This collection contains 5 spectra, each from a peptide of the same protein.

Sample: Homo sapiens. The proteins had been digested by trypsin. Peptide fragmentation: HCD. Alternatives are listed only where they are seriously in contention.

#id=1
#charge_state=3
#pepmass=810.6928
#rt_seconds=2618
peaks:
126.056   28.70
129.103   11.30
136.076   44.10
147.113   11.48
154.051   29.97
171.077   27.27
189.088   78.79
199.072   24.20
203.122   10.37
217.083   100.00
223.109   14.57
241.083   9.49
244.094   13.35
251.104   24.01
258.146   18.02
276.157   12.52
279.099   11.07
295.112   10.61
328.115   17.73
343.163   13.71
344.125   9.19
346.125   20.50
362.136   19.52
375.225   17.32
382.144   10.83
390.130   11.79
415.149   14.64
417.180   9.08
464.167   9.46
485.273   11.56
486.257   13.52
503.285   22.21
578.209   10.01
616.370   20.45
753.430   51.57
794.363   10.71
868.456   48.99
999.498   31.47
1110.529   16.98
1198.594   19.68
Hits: {"SEESYMVQDYAQMN(deam)HIQVEK": "99%"}
Peak annotations: b2 = 217.083, a2 = 189.088, y6 = 753.430, y7 = 868.456, imm Y = 136.076, y8 = 999.498, b2-H2O = 199.072, int(SY) = 251.104, y4 = 503.285, b3 = 346.125, y5 = 616.370, y10 = 1198.594, y2-H2O = 258.146, b3-H2O = 328.115, y3 = 375.225, y9-NH3 = 1110.529, b4-H2O = 415.149, int(SY-CO) = 223.109, int(VQD) = 343.163, y4-NH3 = 486.257, int(QD) = 244.094, y2 = 276.157, y4-H2O = 485.273, y1 = 147.113, y1-H2O = 129.103, int(DY) = 279.099, int(SYM) = 382.144, y13-NH3^2+ = 794.363, int(YM) = 295.112, b5-H2O = 578.209

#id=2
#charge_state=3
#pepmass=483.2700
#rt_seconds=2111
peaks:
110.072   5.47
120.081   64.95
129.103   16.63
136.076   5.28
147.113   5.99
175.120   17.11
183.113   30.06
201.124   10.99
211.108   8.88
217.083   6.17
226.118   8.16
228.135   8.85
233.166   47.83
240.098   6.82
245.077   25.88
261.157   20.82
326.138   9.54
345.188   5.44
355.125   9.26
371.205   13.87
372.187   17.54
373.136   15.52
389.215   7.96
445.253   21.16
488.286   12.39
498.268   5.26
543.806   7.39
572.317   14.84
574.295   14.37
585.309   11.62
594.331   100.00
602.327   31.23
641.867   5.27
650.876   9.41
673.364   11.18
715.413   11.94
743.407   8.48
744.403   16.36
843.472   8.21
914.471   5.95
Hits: {"FITSRVAVEGNVR": "90%"}
Peak annotations: y11^2+ = 594.331, imm F = 120.081, a2 = 233.166, y4 = 445.253, y1 = 175.120, y7 = 744.403, y5 = 574.295, y3-NH3 = 371.205, y6 = 673.364, y12^2+ = 650.876, y8 = 843.472, y10^2+ = 543.806, int(TSR) = 345.188, y12-H2O^2+ = 641.867

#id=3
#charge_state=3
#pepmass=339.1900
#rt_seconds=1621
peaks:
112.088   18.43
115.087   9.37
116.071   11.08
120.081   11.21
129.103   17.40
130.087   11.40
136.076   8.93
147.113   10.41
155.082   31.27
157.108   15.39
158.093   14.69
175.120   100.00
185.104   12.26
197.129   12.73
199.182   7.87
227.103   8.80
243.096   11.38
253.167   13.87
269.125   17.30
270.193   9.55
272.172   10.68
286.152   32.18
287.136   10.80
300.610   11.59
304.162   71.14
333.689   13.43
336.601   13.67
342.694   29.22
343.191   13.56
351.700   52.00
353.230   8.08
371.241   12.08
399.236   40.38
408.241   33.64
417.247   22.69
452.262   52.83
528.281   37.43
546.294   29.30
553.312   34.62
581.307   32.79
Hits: {"EALREIER": "99%"}
Peak annotations: y1 = 175.120, y2 = 304.162, b4-H2O = 452.262, y5^2+ = 351.700, y3-H2O = 399.236, y4-H2O = 528.281, y6^2+ = 408.241, b5-H2O = 581.307, y2-H2O = 286.152, y4 = 546.294, y5-H2O^2+ = 342.694, y3 = 417.247, imm R-NH3 = 112.088, y1-H2O = 157.108, y1-NH3 = 158.093, y2-NH3 = 287.136, int(LR) = 270.193

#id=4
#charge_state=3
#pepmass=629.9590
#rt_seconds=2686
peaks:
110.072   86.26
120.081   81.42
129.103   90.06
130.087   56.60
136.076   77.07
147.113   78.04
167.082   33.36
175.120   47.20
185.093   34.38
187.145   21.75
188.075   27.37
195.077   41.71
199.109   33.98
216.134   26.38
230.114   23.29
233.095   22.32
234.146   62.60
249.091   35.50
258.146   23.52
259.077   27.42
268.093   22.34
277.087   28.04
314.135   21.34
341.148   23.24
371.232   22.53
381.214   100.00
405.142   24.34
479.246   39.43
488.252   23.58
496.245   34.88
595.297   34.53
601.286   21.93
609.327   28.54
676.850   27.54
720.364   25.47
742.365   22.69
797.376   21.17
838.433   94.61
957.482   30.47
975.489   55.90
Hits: {"M(ox)EQMYTLHTQLDFSK": "99%"}
Peak annotations: y3 = 381.214, y7 = 838.433, y1-H2O = 129.103, imm H = 110.072, imm F = 120.081, y1 = 147.113, imm Y = 136.076, y2 = 234.146, y1-NH3 = 130.087, y8 = 975.489, y8-H2O^2+ = 479.246, a2 = 249.091, y4 = 496.245, y8-H2O = 957.482, y5 = 609.327, b2 = 277.087, y11^2+ = 676.850, b2-H2O = 259.077, y2-H2O = 216.134, y6-NH3 = 720.364, b3 = 405.142, y8^2+ = 488.252, int(TQ) = 230.114, b3-CH4SO = 341.148, y12^2+ = 742.365

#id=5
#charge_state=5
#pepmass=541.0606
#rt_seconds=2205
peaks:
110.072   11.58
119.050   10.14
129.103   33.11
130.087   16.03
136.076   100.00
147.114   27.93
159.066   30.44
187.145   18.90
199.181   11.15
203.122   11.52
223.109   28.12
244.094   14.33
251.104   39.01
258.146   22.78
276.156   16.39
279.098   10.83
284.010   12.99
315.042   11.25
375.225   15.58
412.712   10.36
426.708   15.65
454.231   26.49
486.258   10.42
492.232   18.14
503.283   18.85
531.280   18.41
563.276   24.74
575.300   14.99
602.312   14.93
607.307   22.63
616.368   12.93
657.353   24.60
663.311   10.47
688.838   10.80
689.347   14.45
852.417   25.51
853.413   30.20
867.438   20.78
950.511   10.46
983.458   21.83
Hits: {"KKSEESYMVQDYAQM(ox)NHIQVEK": "99%"}
Peak annotations: imm Y = 136.076, int(SY) = 251.104, b2^2+ = 129.103, int(SY-CO) = 223.109, y1 = 147.114, b7 = 852.417, y9-NH3^2+ = 563.276, y2-H2O = 258.146, y10^2+ = 607.307, b8 = 983.458, y4 = 503.283, b8^2+ = 492.232, y2 = 276.156, y1-NH3 = 130.087, b7^2+ = 426.708, y3 = 375.225, b5 = 602.312, b6 = 689.347, int(QD) = 244.094, y5 = 616.368, imm H = 110.072, int(DY) = 279.098, y11^2+ = 688.838, b11^2+ = 663.311, y8-CH4SO = 950.511, y4-NH3 = 486.258

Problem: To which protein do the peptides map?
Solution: Rho guanine nucleotide exchange factor 16 (ARHGEF16, Q5VV41).

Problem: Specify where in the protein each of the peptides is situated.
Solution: EALREIER (400-407), MEQMYTLHTQLDFSK (475-489), KKSEESYMVQDYAQMNHIQVEK (540-561), SEESYMVQDYAQMNHIQVEK (542-561), FITSRVAVEGNVR (686-698).

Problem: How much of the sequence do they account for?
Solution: They cover 58 of 709 residues (8%).